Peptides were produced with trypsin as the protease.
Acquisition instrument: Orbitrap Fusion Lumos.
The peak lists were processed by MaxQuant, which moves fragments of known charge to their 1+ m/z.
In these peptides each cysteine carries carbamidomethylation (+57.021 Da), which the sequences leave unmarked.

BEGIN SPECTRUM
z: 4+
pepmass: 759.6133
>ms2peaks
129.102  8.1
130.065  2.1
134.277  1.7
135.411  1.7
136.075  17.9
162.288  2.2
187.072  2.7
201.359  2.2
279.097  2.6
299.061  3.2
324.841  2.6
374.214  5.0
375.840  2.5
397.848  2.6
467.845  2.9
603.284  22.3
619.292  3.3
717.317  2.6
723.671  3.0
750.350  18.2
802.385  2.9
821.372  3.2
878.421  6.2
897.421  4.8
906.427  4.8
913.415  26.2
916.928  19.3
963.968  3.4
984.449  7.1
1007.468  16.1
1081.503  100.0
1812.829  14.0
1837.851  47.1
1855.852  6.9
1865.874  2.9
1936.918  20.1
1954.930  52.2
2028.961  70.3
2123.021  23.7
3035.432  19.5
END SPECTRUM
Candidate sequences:
1. KTAEDYLGEPVTEAVITVPAYFNDAQR, carrying a calcium ion in place of two protons (+37.947 Da) at an undetermined site | low
Measured neutral mass: 3034.424 Da
Peaks accounted for:
- y_3, 374.214
- y_5, 603.284
- y_6, 750.350
- y_7, 913.415
- y_8, 984.449
- y_9, 1081.503
- y_16^2+, 916.928
- y_18, 2028.961
- b_8, 878.421
- b_9, 1007.468
- b_15^2+, 821.372
- b_17, 1855.852
- b_18, 1954.930
- b_20, 2123.021
- b_17-H2O, 1837.851
- b_18-H2O, 1936.918
- p, 3035.432
- internal-GE, 187.072
- internal-DY, 279.097
- immonium Y, 136.075